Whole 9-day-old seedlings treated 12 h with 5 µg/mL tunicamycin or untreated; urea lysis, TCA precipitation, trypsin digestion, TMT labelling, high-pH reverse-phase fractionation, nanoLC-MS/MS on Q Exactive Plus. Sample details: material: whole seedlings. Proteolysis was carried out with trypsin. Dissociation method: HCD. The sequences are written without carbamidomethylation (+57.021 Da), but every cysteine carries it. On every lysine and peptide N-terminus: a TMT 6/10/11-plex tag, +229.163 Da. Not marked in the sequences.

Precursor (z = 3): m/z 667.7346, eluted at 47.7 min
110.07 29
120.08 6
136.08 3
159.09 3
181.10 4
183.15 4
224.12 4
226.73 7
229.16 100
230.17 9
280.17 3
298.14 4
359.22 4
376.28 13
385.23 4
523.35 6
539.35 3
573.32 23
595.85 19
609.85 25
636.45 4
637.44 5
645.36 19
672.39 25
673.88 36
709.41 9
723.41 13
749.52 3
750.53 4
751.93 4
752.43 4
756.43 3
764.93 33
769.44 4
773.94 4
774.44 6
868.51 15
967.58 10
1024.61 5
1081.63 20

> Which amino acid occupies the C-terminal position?
The residue is leucine or isoleucine (L/I).

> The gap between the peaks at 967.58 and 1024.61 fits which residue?
The interval measures 57.03 and matches glycine (G), residue mass 57.02.

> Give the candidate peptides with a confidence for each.
1. EVDVPVVGGHAGVTILPL: 99%

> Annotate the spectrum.
110.07: immonium H, 229.16: y2, 359.22: b1, 573.32: b3, 609.85: b10^2+, 637.44: y6-H2O, 645.36: b11^2+, 672.39: b4, 673.88: b12^2+, 723.41: b13^2+, 764.93: b14-H2O^2+, 769.44: b5, 773.94: b14^2+, 774.44: b14^2+ isotope, 868.51: b6, 967.58: b7, 1024.61: b8, 1081.63: b9

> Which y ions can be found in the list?
y2.

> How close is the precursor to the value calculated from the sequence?
m/z calculated: 667.7242. Resulting error: +15.5 ppm.